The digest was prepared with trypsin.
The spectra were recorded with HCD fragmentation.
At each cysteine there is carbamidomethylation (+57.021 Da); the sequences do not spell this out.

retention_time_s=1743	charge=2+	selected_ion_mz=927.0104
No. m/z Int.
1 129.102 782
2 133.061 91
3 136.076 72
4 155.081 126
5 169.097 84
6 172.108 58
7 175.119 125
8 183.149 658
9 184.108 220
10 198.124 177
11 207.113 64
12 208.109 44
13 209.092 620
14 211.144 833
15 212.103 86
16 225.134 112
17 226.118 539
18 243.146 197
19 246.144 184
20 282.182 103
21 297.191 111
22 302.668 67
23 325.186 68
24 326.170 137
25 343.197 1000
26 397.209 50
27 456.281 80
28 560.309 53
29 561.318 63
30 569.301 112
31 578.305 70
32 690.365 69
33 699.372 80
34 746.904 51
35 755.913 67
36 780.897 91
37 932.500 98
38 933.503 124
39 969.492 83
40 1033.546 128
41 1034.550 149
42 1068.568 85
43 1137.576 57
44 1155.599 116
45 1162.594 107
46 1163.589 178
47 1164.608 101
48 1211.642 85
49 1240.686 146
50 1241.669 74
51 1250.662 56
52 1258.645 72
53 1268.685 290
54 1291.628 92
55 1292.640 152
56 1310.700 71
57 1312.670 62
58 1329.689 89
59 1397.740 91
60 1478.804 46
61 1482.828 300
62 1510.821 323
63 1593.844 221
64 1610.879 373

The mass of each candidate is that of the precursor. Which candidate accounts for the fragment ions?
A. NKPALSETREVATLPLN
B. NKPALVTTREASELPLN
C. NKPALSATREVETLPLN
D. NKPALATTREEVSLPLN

The answer is D.

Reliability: firm
Ions assigned: 133.061 y1 | 225.134 b2-18 | 226.118 b2-17 | 243.146 b2 | 246.144 y2 | 282.182 internal-PAL | 297.191 internal-KPA | 325.186 y3-18 | 326.170 y3-17 | 343.197 y3 | 456.281 y4 | 690.365 b13-18^2 | 699.372 b13^2 | 746.904 b14-18^2 | 755.913 b14^2 | 1211.642 b11 | 1258.645 y11 | 1310.700 b12 | 1312.670 y12-17 | 1329.689 y12 | 1397.740 b13 | 1482.828 a14 | 1510.821 b14 | 1593.844 y15-17 | 1610.879 y15